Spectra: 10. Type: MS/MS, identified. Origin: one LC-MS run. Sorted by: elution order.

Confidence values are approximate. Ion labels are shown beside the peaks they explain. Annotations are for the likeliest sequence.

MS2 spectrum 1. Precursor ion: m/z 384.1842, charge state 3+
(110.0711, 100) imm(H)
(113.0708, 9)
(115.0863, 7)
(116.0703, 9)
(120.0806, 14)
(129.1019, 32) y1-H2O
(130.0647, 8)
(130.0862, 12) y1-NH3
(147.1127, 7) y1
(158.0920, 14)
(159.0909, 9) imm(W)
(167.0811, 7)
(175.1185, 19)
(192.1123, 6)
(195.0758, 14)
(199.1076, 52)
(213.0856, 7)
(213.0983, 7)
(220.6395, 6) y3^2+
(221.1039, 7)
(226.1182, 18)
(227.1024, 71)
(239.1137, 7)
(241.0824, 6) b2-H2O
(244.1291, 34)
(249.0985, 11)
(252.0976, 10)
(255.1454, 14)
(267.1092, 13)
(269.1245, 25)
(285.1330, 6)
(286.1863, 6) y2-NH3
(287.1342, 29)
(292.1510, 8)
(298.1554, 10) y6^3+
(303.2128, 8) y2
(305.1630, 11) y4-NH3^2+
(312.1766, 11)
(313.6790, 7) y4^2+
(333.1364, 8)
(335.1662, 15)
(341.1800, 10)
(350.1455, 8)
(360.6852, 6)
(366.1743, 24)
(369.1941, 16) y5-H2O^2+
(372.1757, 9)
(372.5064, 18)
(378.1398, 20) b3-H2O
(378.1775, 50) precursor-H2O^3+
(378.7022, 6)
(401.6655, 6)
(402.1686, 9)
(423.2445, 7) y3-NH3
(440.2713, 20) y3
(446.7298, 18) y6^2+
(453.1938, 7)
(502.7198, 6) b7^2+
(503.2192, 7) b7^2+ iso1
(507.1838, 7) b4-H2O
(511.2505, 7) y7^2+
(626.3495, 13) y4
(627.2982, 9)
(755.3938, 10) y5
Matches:
#1 EEHEWHRK	99%
Bond coverage: 7 of 7

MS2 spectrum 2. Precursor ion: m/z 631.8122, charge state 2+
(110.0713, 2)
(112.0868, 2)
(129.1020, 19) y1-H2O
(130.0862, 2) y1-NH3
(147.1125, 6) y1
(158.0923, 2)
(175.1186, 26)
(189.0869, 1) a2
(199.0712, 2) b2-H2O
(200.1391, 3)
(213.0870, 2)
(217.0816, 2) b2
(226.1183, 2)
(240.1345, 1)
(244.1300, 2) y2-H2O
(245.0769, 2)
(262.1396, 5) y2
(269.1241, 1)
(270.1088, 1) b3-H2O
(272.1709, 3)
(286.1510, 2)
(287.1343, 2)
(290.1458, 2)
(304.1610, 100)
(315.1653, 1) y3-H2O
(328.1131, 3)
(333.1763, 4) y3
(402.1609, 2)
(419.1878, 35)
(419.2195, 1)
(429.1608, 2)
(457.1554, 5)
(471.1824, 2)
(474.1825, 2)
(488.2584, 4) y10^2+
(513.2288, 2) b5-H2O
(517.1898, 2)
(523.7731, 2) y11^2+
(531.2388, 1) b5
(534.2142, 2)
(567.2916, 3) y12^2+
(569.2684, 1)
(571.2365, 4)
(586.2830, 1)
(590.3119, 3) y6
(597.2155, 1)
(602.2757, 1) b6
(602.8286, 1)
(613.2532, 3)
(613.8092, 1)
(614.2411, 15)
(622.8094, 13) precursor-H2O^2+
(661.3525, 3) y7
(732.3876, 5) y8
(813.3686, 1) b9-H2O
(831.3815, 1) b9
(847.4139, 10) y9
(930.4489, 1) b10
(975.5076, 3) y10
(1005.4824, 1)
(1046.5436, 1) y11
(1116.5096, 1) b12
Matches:
#1 ESAKDAAGTVADK	99%
Bond coverage: 11 of 12

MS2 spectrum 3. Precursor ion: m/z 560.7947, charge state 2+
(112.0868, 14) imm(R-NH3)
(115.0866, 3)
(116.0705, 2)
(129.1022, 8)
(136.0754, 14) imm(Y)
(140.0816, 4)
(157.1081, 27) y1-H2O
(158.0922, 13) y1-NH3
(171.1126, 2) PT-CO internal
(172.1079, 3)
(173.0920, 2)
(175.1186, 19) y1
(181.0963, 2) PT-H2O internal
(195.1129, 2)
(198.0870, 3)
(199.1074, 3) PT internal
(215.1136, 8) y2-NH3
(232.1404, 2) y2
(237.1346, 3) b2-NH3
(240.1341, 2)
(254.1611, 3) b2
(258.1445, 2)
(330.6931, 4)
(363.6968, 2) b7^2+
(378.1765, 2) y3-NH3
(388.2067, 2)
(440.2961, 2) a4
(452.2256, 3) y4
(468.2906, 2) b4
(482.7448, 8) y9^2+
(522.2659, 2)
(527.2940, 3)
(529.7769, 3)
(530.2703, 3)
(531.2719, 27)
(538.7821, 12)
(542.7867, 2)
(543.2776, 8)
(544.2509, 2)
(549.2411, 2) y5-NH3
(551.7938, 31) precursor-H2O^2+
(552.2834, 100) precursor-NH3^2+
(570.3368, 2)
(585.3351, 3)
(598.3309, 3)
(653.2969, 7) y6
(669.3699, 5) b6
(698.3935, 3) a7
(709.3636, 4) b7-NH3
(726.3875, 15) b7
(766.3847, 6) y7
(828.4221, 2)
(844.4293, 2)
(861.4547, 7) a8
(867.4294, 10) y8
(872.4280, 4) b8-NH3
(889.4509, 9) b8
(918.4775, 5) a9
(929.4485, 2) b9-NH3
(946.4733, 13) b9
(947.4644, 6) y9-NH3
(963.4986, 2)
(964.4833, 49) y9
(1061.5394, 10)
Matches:
#1 RPTISNGYGR	99%
Bond coverage: 8 of 9

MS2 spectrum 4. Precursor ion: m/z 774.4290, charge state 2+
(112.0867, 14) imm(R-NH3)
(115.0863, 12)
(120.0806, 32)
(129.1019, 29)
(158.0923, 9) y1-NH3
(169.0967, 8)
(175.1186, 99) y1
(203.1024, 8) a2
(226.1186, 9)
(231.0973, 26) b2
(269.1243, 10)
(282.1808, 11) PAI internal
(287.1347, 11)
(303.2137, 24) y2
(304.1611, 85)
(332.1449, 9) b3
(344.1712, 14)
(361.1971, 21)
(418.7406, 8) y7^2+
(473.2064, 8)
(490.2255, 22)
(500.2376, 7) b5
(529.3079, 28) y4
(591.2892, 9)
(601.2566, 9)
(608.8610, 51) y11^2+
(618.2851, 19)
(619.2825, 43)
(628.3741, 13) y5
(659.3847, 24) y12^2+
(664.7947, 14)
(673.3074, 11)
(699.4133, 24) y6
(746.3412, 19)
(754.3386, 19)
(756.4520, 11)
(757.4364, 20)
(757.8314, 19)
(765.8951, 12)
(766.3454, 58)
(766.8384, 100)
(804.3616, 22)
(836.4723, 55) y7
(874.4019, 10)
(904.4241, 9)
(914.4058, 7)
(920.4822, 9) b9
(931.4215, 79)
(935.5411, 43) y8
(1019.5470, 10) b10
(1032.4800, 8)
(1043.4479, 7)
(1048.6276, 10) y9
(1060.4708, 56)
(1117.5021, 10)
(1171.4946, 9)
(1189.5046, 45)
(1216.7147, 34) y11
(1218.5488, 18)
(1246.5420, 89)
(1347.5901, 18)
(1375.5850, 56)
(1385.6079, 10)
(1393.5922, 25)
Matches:
#1 TETPAIVHAVPEKR	99%
Bond coverage: 10 of 13

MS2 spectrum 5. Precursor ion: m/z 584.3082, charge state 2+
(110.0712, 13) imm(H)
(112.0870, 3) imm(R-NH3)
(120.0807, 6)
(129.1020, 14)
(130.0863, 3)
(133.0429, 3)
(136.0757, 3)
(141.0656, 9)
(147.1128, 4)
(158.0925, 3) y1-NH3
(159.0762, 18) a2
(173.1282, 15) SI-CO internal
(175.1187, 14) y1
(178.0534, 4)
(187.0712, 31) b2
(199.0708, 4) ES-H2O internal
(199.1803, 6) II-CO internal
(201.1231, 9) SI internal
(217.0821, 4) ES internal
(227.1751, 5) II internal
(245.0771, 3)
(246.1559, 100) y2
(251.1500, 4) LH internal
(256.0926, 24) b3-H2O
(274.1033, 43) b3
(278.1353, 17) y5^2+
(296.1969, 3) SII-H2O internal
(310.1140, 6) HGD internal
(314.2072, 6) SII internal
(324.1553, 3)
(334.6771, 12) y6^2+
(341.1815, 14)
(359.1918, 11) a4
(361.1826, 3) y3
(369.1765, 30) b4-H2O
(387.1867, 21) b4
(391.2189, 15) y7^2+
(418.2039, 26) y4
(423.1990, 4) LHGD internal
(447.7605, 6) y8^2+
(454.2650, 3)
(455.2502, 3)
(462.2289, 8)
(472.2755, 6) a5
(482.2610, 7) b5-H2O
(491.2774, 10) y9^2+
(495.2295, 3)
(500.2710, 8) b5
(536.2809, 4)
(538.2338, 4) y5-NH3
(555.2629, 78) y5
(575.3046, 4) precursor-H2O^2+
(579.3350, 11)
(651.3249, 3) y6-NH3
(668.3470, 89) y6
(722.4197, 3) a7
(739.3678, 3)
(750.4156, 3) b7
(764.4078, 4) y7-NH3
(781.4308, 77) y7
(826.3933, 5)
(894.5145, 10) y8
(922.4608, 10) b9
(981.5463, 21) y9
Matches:
#1 GESIILHGDAR	99%
Bond coverage: 9 of 10

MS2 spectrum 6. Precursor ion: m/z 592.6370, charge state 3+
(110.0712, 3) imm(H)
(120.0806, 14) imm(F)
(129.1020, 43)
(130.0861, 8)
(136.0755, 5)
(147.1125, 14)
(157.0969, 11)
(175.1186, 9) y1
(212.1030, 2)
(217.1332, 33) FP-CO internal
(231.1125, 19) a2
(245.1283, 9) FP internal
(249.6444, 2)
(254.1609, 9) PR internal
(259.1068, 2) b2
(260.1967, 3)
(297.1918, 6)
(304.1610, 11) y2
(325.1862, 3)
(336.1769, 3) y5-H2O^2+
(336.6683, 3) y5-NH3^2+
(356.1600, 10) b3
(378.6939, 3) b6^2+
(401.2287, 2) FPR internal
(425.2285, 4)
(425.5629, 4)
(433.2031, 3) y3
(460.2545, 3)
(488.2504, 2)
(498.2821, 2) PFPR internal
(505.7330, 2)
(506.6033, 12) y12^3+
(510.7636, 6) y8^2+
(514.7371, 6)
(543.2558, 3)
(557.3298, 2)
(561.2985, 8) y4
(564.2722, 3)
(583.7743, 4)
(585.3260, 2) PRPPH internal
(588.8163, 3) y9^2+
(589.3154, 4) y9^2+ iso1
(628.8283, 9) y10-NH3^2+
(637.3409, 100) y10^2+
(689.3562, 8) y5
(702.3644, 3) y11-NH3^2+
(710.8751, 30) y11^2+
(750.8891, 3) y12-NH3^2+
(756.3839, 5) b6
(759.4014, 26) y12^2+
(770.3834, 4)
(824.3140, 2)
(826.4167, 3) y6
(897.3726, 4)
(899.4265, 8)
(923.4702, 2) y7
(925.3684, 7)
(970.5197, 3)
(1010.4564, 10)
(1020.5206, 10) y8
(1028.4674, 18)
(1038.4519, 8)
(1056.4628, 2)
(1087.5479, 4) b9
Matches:
#1 [Gln->pyro-Glu]-QFPFPRPPHQKEER	99%
Bond coverage: 12 of 13

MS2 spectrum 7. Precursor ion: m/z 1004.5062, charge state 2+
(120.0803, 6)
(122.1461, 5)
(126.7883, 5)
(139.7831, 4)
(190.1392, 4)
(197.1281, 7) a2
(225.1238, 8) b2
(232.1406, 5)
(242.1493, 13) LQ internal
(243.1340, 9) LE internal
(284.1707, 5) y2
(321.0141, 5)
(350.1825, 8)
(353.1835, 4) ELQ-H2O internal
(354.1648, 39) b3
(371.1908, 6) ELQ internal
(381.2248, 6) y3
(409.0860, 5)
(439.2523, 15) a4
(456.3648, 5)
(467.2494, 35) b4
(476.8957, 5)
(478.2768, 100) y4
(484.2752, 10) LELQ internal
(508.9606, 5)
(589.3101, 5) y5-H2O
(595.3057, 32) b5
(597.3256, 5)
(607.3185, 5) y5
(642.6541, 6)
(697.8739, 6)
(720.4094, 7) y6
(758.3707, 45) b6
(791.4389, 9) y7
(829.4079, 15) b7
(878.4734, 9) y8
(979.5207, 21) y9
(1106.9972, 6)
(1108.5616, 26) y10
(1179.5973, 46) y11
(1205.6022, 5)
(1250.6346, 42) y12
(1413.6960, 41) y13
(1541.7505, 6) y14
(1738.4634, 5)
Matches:
#1 [Gln->pyro-Glu]-QLELQYAAETSALEPPHK	99%
Bond coverage: 15 of 17

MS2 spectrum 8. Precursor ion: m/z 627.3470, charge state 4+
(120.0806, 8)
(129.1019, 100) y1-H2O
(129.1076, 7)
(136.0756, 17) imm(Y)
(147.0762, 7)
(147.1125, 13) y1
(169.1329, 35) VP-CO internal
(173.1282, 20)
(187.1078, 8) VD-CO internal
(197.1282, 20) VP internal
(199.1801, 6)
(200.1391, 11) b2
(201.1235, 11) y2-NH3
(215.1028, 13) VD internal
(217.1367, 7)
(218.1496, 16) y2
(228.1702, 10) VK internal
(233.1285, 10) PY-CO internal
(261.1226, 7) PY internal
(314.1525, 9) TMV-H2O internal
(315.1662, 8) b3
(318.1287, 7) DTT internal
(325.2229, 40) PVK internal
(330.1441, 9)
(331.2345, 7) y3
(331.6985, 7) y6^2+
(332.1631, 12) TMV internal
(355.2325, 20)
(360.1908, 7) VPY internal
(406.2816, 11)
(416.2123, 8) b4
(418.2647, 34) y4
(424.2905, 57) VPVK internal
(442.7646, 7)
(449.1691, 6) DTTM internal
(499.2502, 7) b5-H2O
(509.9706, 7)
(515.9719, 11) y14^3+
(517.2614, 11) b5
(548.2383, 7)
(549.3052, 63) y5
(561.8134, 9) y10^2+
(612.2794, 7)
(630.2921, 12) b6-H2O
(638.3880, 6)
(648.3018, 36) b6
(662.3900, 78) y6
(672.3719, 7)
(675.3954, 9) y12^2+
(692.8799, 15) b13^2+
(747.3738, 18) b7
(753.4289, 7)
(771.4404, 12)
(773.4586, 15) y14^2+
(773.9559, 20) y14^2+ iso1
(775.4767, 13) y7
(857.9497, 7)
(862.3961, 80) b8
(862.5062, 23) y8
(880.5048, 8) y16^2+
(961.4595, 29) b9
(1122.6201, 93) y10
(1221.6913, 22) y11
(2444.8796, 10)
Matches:
#1 AKDTTMVDVPVKVPYSILMSLAK	99%
Bond coverage: 19 of 22

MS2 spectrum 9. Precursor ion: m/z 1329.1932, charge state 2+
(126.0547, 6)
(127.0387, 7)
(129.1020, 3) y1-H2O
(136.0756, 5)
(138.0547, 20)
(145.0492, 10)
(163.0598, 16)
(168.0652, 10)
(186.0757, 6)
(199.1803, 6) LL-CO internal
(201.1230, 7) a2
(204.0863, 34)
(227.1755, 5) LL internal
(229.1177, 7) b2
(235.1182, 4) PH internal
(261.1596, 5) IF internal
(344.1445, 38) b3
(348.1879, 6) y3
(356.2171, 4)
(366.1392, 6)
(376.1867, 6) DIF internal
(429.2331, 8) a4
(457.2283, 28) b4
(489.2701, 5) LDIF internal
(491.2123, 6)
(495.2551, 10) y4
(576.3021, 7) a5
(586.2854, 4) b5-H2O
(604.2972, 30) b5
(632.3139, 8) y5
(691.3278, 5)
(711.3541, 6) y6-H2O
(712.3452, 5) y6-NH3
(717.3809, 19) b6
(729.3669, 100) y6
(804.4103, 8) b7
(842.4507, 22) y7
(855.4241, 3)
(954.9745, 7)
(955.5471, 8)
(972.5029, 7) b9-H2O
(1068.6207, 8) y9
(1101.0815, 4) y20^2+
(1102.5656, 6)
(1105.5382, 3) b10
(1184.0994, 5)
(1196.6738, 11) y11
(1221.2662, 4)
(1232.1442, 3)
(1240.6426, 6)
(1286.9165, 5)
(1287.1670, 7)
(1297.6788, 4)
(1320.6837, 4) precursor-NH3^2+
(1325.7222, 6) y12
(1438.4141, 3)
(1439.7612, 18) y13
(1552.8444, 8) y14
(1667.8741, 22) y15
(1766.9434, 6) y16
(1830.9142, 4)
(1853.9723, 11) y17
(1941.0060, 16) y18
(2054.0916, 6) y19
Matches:
#1 DLDIFLSSVDINEGALLLPHFNSK	99%
Bond coverage: 18 of 23

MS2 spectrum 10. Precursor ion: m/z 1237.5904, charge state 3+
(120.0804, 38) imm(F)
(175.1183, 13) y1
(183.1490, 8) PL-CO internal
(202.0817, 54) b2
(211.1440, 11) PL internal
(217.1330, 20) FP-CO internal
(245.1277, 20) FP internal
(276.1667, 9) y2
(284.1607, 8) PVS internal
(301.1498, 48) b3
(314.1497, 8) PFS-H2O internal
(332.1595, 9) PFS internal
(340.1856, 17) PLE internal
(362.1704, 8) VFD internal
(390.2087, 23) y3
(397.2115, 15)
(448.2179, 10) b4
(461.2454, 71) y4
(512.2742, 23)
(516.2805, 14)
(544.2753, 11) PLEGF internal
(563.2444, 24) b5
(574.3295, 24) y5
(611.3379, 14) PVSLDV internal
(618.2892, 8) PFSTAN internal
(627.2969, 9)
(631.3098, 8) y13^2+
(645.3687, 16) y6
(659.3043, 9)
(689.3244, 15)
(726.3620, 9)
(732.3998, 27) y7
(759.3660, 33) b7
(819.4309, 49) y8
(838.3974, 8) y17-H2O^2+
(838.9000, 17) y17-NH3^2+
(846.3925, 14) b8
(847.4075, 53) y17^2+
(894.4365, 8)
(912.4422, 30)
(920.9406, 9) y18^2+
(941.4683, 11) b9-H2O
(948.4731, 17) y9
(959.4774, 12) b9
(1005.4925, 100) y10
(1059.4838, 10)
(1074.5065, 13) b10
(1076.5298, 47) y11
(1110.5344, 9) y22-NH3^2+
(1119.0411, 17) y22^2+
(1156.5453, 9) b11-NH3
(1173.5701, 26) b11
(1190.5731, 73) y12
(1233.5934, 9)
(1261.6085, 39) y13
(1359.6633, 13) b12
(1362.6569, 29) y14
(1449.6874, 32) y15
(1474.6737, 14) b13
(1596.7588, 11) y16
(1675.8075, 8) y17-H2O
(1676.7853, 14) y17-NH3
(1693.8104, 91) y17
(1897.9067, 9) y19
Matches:
#1 SNVFDPVSLDVWDPLEGFPFSTANAGESSAIANTR	99%
Bond coverage: 30 of 34

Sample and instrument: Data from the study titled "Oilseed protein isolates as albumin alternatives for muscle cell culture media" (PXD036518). Conditions of this sample: organism: Glycine max; material: soybean protein isolate; extract: alkaline extraction, acid precipitation, soluble at pH 7.2, ultrafiltration 3 kDa. Proteolysis was carried out with trypsin. Which instrument and fragmentation? Orbitrap Exploris 480 and HCD.